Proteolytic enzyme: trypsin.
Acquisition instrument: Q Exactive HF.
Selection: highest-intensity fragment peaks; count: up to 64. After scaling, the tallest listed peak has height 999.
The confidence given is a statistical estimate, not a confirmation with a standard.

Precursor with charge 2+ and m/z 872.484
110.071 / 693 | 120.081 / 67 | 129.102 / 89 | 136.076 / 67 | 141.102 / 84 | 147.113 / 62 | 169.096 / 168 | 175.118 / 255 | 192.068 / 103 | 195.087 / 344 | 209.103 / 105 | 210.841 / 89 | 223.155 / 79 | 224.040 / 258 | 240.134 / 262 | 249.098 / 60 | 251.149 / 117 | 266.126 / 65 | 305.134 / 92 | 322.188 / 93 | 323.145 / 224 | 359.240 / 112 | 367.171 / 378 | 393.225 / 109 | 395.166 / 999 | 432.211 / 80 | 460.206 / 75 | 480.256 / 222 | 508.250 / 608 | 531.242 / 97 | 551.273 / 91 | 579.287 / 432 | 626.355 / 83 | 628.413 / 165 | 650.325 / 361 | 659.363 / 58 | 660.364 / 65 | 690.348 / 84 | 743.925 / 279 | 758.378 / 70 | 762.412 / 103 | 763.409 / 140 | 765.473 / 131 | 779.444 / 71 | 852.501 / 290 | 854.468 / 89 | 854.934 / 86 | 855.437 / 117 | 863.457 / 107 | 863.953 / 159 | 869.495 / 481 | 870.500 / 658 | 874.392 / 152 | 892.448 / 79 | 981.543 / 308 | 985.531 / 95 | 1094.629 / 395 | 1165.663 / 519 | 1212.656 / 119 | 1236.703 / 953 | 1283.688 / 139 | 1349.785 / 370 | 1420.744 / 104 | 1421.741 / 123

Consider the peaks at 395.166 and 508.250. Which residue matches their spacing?
Gap of 113.084 observed, consistent with residue mass 113.084 for leucine or isoleucine (L/I).

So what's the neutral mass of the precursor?
Take the m/z, subtract 1.00728, multiply what remains by 2, and you get 1742.953 Da.

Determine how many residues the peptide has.
Length: 17 residues.

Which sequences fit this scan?
DAAHLAALESHGLVALR
Confidence in the match: high, 90%

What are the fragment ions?
110.071	immonium H
175.118	y1
209.103	internal-AH
223.155	internal-HL-CO
251.149	internal-HL
322.188	internal-AHL
359.240	y3
367.171	a4
393.225	internal-AAHL
395.166	b4
480.256	a5
508.250	b5
579.287	b6
628.413	y6
650.325	b7
743.925	y14^2
763.409	b8
765.473	y7
779.444	y15^2
852.501	y8
892.448	b9
981.543	y9
1094.629	y10
1165.663	y11
1236.703	y12
1349.785	y13
Likely interfering peptide: GHQHANLDPLGLWQR [z=2] - b2 195.087, b3 323.145, b4 460.206, b5 531.242, y5 659.363, y7 869.495